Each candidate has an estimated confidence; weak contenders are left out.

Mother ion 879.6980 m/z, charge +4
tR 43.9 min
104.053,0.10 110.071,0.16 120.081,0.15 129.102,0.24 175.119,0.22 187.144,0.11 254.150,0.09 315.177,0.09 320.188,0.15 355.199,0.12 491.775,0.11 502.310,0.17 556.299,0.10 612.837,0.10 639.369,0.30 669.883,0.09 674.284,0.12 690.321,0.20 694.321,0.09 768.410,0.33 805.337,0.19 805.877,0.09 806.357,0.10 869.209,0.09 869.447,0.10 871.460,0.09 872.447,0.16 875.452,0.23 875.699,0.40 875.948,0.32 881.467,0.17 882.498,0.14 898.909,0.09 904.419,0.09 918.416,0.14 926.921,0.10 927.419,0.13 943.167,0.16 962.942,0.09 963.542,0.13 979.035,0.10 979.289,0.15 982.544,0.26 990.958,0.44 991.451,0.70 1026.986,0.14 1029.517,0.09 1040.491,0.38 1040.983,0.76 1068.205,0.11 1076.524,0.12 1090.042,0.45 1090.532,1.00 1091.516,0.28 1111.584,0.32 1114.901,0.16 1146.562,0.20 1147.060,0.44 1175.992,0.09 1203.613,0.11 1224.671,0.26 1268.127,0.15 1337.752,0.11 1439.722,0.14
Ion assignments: y1 (175.119) | y4 (502.310) | y5 (639.369) | y5^2 (320.188) | y6 (768.410) | y8 (982.544) | y8^2 (491.775) | y9 (1111.584) | y9^2 (556.299) | y10 (1224.671) | y10^2 (612.837) | y11 (1337.752) | y24^3 (871.460) | b3 (315.177) | b6 (690.321) | b8 (904.419) | b17^2 (926.921) | b19^2 (990.958) | b20^2 (1040.491) | b22^2 (1146.562) | b17-NH3^2 (918.416) | prec-NH3^4 (875.452) | imm M (104.053) | imm H (110.071) | imm F (120.081) | prec-NH3^4 M+1 (875.699) | prec-NH3^4 M+2 (875.948) | b17^2 M+1 (927.419) | b19^2 M+1 (991.451) | b22^2 M+1 (1147.060)
Peptide: ASRPYDVDRDGFVMGEGAGVVILETLEHAQKR (90%)
Chemical formula: C152H243N45O49S
Precursor error: +0.1 ppm
Bond coverage: 14 of 31
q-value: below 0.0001
Order not shown by the fragments: A1-R3, P4-D6, V7-D8, R9-G17, A18-G19, T25-L26, A29-K31

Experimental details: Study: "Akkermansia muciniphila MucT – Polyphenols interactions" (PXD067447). The sample was sourced from Akkermansia muciniphila ATCC BAA-835. The digest was prepared with trypsin. Acquisition details: instrument Orbitrap Exploris 480, fragmentation HCD.